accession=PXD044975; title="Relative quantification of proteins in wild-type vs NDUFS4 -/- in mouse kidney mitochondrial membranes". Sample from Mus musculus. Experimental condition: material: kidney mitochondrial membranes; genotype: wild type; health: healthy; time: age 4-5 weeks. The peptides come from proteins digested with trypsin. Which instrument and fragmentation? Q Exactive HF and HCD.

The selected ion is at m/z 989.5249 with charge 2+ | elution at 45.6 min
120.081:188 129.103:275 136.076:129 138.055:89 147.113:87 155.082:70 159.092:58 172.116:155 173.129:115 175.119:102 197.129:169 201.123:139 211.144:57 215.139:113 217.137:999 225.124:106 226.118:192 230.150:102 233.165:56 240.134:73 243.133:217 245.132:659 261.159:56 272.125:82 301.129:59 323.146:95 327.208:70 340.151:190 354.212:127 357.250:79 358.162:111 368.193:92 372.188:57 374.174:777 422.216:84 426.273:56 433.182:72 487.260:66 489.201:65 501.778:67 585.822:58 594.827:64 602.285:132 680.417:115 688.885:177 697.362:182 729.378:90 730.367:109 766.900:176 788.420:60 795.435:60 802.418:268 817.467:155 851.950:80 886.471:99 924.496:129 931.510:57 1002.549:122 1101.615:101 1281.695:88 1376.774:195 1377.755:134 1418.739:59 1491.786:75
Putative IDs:
1. MLEIDPQKVNIHGGAVSLG (confidence 0.99)
PTMs: none; Chemical formula: C86H144N24O27S; Theoretical neutral mass: 1977.0353 Da; Precursor mass error: -0.1 ppm; Explained intensity: 63%; Cleavages seen: 10 of 18; Protein's organism: Mus musculus; Specificity: one end was not made by the enzyme
Assignments: a2 at 217.137, b3 at 374.174, b2 at 245.132, b15^2+ at 802.418, int(LE) at 243.133, y14 at 1376.774, int(PQ) at 226.118, int(EID-18) at 340.151, y8 at 697.362, y14^2+ at 688.885, b14^2+ at 766.900, int(SL) at 201.123, b5 at 602.285, y10 at 924.496, int(PQK) at 354.212, int(SL-28) at 173.129, int(LE-28) at 215.139, int(EID) at 358.162, int(LE-18) at 225.124, b17-18^2+ at 886.471, int(HGGA) at 323.146, b13-18^2+ at 729.378, b11 at 1281.695, int(NIHG) at 422.216, b16^2+ at 851.950, y15 at 1491.786, b4 at 487.260, b12 at 1418.739